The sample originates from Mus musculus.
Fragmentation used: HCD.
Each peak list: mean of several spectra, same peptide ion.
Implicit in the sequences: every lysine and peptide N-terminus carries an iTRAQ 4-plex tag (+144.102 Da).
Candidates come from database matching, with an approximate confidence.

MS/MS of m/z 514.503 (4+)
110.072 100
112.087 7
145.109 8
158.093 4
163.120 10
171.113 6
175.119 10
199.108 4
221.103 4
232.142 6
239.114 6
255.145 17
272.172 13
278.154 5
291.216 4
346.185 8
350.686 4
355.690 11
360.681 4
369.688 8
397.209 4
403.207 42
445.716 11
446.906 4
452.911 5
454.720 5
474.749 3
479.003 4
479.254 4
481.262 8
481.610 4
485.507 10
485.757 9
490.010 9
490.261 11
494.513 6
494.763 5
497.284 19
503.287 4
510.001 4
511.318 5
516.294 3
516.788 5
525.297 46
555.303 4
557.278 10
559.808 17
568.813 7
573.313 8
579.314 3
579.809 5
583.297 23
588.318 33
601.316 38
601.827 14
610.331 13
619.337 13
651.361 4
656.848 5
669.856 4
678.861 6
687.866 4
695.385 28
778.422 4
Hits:
1. SNGPTHTS[+79.9663]PTRPTPQPR | 0.85
2. SNGPTHT[+79.9663]SPTRPTPQPR | 0.10
Same sequence; the site is what is uncertain.
Molecular formula: C80[13C]3H136N28[15N]O30P | Calculated mass: 2053.9817 Da
Matched peaks for the first candidate: 175.12 = y1, 272.17 = y2, 497.28 = y4, 695.39 = y6, 525.30 = y9++, 232.14 = b1, 346.19 = b2, 403.21 = b3, 369.69 = b6++, 158.09 = y1-NH3, 255.15 = y2-NH3, 516.29 = y9-H2O++, 516.79 = y9-NH3++, 559.81 = y10-H3PO4++, 610.33 = y11-H3PO4++, 678.86 = y12-H3PO4++, 583.30 = b5-H2O, 360.68 = b6-H2O++, 454.72 = b8-H3PO4++, 490.01 = prec-H3PO4++++, 510.00 = prec-H2O++++, 171.11 = internal PT-CO, 199.11 = internal PT, 221.10 = internal TH-H2O, 239.11 = internal TH, 110.07 = Imm-H, 112.09 = Imm-R-NH3, 145.11 = cleaved tag, 490.26 = prec-H3PO4++++ isotope